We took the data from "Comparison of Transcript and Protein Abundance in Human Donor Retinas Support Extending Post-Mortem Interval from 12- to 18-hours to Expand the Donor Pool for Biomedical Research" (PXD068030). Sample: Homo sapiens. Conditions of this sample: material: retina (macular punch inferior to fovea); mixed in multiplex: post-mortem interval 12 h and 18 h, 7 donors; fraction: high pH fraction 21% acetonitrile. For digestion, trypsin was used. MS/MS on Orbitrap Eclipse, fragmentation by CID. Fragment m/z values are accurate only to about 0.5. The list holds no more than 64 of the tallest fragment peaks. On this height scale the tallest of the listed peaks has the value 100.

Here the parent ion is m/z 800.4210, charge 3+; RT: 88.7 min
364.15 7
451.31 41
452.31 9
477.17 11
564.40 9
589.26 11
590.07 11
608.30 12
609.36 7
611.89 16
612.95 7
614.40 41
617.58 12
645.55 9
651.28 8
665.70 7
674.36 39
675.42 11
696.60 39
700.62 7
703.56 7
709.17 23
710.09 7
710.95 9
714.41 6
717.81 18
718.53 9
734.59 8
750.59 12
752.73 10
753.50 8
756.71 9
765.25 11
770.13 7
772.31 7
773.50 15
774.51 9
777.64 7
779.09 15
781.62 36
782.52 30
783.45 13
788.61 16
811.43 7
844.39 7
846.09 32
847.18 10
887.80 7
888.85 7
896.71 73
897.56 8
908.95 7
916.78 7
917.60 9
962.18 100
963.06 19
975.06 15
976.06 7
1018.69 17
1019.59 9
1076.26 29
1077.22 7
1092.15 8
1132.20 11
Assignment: M[+15.9949]TDIMTEGITIVEDINK[+304.2071]R [0.99]
Modified residues: oxidation on M1 and a TMTpro tag on K17
Chemical formula: C95[13C]7H176N24[15N]2O35S2
Error: +0.1 ppm
Explained intensity: 42%
Cleavages seen: 8 of 17
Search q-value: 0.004
Source protein: Syntaxin-binding protein 1 (STXBP1, P61764)
Residues: 47-64
Organism: Homo sapiens
Measured neutral mass: 2398.241 Da
Peak labels:
y14++ 962.18
y13++ 896.71
y9++ 696.60
y11++ 781.62
y12++ 846.09
y16++ 1076.26
b6 709.17
y15++ 1018.69
b11++ 611.89
b5 608.30
y7++ or y2-H2O 589.26
b4 477.17
b6 isotope 710.09
y3-H2O 703.56
b3 364.15